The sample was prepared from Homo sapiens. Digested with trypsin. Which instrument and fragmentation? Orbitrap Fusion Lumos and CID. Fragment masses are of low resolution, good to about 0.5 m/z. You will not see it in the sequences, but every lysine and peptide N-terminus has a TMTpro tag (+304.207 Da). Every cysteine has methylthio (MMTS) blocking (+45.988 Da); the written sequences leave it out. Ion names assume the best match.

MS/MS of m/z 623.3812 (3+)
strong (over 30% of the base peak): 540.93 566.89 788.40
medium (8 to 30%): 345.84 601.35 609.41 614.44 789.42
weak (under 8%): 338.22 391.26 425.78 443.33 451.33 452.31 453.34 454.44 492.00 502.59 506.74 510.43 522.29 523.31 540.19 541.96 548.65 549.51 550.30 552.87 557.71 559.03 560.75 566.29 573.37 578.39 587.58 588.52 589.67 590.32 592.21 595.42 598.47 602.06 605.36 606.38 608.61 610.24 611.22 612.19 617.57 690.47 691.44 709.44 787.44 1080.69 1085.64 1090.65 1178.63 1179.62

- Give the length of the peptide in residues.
  It has 12 residues.

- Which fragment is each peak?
  451.33 y1 +K; 522.29 y2 +A; 690.47 y4 +PA; 345.84 y4++; 789.42 y5 +V; 540.93 y8++ +PPP; 788.40 b4; 1178.63 b8; 590.32 b8++; 709.44 b11++ +PAA; 452.31 y1 isotope; 523.31 y2 isotope; 691.44 y4 isotope; 1179.62 b8 isotope

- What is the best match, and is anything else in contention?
  SWPIPPPVPAAK - 99%

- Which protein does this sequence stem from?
  C2 domain-containing protein 2 (C2CD2, Q9Y426), residues 392 to 403.

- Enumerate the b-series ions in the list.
  b4, b8 and b11.

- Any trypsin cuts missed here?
  No, none.